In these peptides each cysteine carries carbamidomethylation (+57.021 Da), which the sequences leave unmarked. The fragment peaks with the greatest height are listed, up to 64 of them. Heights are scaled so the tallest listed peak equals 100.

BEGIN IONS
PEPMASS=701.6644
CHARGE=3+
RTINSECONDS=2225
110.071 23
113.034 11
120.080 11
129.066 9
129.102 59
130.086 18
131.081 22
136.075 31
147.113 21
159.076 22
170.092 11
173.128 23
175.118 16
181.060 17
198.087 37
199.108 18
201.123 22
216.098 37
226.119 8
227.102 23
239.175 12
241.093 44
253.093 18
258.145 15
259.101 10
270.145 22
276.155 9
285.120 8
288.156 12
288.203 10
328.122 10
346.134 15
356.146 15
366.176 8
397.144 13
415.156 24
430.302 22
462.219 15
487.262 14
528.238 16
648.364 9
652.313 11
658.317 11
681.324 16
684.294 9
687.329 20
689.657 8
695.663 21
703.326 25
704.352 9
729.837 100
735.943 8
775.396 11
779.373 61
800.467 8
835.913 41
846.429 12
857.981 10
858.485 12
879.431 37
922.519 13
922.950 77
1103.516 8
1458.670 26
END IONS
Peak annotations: {"y1": 147.113, "y2": 276.155, "y4": 462.219, "y6": 704.352, "y7": 775.396, "y8": 846.429, "y13": 1458.670, "y13 2+": 729.837, "y14 2+": 779.373, "y15 2+": 835.913, "y16 2+": 879.431, "y17 2+": 922.950, "y18 3+": 658.317, "b2": 259.101, "b3": 346.134, "y1-H2O": 129.102, "y1-NH3": 130.086, "y2-H2O": 258.145, "y6-NH3": 687.329, "b2-H2O": 241.093, "b3-H2O": 328.122, "b4-H2O": 415.156, "b5-H2O": 528.238, "p-H2O 3+": 695.663, "internal-SI-CO": 173.128, "internal-QS-H2O": 198.087, "internal-PE-CO": 199.108, "internal-SI": 201.123, "internal-QS": 216.098, "internal-PE": 227.102, "internal-SSI-H2O": 270.145, "internal-SSI": 288.156, "internal-PEE": 356.146}
Rank 1: [Carbamyl]-SQSSIVPEEEQAANKGEEK
Probability: 0.90
Next best: none
Mods: carbamylation on the N-terminus
Theoretical neutral mass: 2101.9764 Da
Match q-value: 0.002
Organism: Homo sapiens
Measured neutral mass: 2101.971 Da

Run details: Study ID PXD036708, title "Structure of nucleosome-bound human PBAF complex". Derived from Homo sapiens. The sample: strain: Expi293F; material: purified recombinant PBAF complex bound to acetylated nucleosome; treatment: DSS cross-linking with ADP-BeF3. The protease here was trypsin. These are HCD spectra acquired on Q Exactive.